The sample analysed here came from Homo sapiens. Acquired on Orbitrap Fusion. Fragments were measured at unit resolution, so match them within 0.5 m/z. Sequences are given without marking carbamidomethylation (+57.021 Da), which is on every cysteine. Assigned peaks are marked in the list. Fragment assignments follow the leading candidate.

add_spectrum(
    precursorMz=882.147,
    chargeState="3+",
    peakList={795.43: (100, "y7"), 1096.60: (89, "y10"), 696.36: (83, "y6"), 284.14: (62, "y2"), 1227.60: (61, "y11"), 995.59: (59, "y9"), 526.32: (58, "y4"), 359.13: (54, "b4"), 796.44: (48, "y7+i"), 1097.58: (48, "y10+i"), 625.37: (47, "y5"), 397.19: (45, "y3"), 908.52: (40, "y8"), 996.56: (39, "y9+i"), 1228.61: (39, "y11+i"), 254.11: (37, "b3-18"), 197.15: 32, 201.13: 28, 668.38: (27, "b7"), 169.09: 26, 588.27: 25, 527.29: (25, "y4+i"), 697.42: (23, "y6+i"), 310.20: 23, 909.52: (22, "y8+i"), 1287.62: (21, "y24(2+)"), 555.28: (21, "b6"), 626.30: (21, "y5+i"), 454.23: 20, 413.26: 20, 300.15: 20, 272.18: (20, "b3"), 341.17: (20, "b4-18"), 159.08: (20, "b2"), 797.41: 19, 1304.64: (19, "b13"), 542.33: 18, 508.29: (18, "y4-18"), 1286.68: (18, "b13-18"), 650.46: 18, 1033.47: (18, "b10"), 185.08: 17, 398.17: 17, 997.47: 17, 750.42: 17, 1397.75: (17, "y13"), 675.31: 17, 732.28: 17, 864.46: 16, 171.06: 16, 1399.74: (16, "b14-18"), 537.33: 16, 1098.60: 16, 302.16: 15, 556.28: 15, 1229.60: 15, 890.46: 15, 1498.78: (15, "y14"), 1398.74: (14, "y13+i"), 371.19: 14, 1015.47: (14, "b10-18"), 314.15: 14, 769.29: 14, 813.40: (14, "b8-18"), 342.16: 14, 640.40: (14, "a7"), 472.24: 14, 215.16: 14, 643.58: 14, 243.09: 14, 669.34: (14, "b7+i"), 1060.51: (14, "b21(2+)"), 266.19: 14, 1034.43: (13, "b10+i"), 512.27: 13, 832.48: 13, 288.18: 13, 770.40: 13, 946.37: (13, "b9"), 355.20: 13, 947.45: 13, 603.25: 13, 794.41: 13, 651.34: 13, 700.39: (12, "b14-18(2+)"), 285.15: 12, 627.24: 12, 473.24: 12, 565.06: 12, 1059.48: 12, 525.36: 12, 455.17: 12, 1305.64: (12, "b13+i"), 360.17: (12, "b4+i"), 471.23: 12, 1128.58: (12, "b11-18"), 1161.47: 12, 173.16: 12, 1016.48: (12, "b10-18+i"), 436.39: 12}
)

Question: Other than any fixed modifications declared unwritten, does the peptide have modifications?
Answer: Yes. To report: a heavy SILAC label on K25.

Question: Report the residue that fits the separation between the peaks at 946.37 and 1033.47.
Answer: A residue mass of 87.03, that of serine (S), matches the observed gap of 87.10.

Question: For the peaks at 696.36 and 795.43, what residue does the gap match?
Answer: The gap amounts to 99.07; the matching residue is valine (V) at residue mass 99.07.

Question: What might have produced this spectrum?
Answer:
1) ASLSPVIYDSLTGLMTSLVAVELEK(+8.01) (99%)